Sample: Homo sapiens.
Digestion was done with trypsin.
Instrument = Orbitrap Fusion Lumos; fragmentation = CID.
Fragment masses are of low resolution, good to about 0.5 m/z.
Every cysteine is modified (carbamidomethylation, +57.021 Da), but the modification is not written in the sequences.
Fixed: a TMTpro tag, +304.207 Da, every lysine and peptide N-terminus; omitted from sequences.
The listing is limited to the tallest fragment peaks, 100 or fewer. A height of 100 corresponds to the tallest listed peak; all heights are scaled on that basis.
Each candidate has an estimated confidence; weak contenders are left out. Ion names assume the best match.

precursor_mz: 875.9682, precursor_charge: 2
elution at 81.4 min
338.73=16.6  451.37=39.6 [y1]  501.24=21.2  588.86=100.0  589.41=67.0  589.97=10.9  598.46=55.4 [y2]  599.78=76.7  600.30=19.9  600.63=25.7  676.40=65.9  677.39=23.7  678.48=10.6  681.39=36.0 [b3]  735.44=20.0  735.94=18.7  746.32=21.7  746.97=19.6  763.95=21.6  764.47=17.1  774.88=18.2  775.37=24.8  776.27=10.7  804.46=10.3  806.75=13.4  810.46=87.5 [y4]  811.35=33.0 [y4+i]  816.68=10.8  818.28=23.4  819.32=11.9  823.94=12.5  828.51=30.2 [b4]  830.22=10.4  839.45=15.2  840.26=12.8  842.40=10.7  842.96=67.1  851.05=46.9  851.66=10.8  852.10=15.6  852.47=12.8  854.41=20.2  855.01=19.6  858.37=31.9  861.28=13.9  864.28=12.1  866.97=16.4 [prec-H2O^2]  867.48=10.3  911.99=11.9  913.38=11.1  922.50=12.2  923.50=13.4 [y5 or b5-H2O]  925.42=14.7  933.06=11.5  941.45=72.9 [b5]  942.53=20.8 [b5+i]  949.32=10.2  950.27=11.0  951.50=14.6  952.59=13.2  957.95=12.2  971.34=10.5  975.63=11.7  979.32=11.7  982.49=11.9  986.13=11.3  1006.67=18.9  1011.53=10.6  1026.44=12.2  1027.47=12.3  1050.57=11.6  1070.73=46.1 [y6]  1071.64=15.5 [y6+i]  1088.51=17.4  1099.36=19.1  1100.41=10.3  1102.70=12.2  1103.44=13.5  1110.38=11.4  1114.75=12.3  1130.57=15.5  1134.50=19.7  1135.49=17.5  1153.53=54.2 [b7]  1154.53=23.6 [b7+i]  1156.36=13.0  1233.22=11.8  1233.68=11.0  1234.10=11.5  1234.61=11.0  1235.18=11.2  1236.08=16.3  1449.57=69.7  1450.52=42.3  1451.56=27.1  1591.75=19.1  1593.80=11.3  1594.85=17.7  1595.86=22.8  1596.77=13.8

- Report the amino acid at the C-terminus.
  K, lysine.

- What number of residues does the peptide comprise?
  Number of residues: 9.

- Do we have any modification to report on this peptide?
  No.

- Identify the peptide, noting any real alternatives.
  TCDFLPDFK
Certainty: 0.98

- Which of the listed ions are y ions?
  y1, y2, y4 and y6.

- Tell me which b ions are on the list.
  b3, b4, b5 and b7.

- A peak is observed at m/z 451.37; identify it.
  The peak at m/z 451.37 is y1: the last residue (K), charge 1+.